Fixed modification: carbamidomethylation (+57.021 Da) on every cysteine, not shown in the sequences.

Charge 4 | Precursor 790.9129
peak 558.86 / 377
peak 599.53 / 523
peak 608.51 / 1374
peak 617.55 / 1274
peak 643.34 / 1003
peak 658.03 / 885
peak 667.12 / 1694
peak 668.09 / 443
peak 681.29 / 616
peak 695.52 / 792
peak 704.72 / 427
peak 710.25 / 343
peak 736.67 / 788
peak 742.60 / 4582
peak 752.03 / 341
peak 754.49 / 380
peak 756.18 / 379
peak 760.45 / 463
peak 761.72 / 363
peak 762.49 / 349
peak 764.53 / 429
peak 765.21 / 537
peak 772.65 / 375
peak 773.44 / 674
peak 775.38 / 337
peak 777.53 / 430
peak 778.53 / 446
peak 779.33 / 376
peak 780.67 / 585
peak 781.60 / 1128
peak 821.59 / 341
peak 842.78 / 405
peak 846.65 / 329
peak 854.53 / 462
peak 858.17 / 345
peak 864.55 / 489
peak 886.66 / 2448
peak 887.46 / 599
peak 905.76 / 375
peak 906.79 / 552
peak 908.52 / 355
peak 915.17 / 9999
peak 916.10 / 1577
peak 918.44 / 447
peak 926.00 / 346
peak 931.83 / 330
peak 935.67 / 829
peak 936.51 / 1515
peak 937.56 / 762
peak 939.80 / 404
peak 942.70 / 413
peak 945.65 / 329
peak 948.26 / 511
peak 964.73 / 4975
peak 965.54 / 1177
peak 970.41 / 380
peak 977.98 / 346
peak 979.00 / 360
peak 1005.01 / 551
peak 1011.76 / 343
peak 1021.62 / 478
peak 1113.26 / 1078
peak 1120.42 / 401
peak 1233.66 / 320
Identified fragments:
y16(2+) 886.66
y17(2+) +G 915.17
y18(2+) +V 964.73
y18(3+) 643.34
y21(2+) +PSL 1113.26
y21(3+) 742.60
b7 821.59
b8 +D 936.51
b10 +PS 1120.42
b11 +L 1233.66
b11(2+) 617.55
b12(2+) +V 667.12
b11-H2O(2+) 608.51
b12-H2O(2+) 658.03
b8 M+1 937.56
Sequence: LHLQTEVDPSLVGGM[+15.9949]TVTIGDKFIDMSLK
How sure: 0.45
Alternative assignments: LHLQTEVDPSLVGGMTVTIGDKFIDM[+15.9949]SLK (0.45)
These differ only in where the modification sits.
Observed mass: 3159.622 Da

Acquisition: Origin (species): Magallana gigas. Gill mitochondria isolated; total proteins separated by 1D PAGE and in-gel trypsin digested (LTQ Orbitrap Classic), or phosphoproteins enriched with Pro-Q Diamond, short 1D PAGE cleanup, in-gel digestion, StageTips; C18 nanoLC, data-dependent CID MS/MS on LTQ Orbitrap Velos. Sample conditions: material: gill mitochondria; extract: phosphoprotein-enriched mitochondrial proteins. Digestion of the proteins employed trypsin. Fragment masses are of low resolution, good to about 0.5 m/z.